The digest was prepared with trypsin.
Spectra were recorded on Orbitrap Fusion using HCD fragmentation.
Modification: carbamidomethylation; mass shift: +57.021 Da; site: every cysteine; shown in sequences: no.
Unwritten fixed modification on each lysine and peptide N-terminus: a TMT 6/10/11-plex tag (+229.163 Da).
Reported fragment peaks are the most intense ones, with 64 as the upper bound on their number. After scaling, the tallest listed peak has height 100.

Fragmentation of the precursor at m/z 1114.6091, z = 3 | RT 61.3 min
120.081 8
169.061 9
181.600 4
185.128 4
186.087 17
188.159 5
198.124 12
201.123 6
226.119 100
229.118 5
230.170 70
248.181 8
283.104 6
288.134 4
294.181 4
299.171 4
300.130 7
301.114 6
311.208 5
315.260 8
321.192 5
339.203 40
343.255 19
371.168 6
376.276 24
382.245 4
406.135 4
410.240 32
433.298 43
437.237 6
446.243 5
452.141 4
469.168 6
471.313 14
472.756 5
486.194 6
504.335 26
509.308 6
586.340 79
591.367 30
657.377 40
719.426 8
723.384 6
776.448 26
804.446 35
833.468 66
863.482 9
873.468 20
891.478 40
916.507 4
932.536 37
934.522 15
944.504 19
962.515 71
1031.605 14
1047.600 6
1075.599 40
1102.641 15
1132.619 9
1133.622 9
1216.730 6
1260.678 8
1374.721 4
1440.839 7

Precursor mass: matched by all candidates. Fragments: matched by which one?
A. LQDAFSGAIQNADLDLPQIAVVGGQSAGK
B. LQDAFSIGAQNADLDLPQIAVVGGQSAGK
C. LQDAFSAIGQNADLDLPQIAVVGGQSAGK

Answer: C (LQDAFSAIGQNADLDLPQIAVVGGQSAGK). Looking at matched b and y ions, we get 20 for A, 20 for B and 22 for C.

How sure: high, 99%
Explained peaks:
y(1): 376.276
y(2): 433.298
y(3): 504.335
y(4): 591.367
y(5): 719.426
y(6): 776.448
y(7): 833.468
y(8): 932.536
y(9): 1031.605
y(10): 1102.641
y(13): 1440.839
b(1): 343.255
b(2): 471.313
b(3): 586.340
b(4): 657.377
b(5): 804.446
b(6): 891.478
b(7): 962.515
b(8): 1075.599
b(9): 1132.619
b(10): 1260.678
b(11): 1374.721
b(6)-H2O: 873.468
b(7)-H2O: 944.504
a(1): 315.260
a(6): 863.482
a(7): 934.522
a(8): 1047.600
internal-AI: 185.128
internal-GQ: 186.087
internal-PQ-CO: 198.124
internal-DL-CO: 201.123
internal-PQ: 226.119
internal-DL: 229.118
internal-IGQ: 299.171
internal-GQN: 300.130
internal-NAD: 301.114
internal-LPQ: 339.203
internal-GQNA: 371.168
internal-PQIA: 410.240
internal-PQIAV: 509.308
immonium F: 120.081
whole tag: 230.170
b(9) iso1: 1133.622